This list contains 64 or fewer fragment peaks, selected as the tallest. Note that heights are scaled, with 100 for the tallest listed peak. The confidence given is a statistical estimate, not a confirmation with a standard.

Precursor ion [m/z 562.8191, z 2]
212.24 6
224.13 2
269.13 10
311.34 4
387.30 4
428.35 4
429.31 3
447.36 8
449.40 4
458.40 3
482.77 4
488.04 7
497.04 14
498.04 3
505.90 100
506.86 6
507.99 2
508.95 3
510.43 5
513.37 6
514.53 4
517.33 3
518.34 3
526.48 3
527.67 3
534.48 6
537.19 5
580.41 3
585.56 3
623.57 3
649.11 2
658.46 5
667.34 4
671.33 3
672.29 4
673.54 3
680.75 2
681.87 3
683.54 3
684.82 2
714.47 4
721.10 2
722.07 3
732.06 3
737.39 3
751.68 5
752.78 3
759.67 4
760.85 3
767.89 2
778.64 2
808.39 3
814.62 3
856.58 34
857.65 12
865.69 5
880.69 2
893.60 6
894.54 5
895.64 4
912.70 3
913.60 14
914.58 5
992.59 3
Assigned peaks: 269.13 is b4+; 311.34 is y3+; 458.40 is y4+; 497.04 is y10-H2O++; 505.90 is y10++; 580.41 is b7+; 658.46 is y6+; 667.34 is b8+; 759.67 is y7+; 760.85 is y7+ iso1; 814.62 is b9+; 856.58 is y8+; 857.65 is y8+ iso1; 913.60 is y9+ or b10+; 992.59 is y10-H2O+
Rank 1: GGPGPTLSFVGK[+8.0142]
Confidence: confident, 99%
Competing matches: n/a
Modifications: a heavy SILAC label on K12
Matched intensity: 54%
Protein's organism: Mus musculus
Residues the ladder does not order: P3-G4, V10-K12

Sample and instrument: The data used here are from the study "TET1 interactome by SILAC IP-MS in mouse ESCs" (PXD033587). The sample derives from Mus musculus. The study asks whether TET1 has catalytic activity-independent functions at bivalent genes in mouse embryonic stem cells by mapping its protein interactome. FLAG-tagged TET1 immunoprecipitates were compared with empty-vector immunoprecipitates by SILAC, in two label-swapped biological replicates. Experimental condition: material: embryonic stem cells; silac mix: empty vector IP (light) vs Tet1 FLAG IP (heavy). Protein digestion was performed with trypsin. Acquired on LTQ Orbitrap Velos with CID. Expect fragment mass errors of up to 0.5 m/z.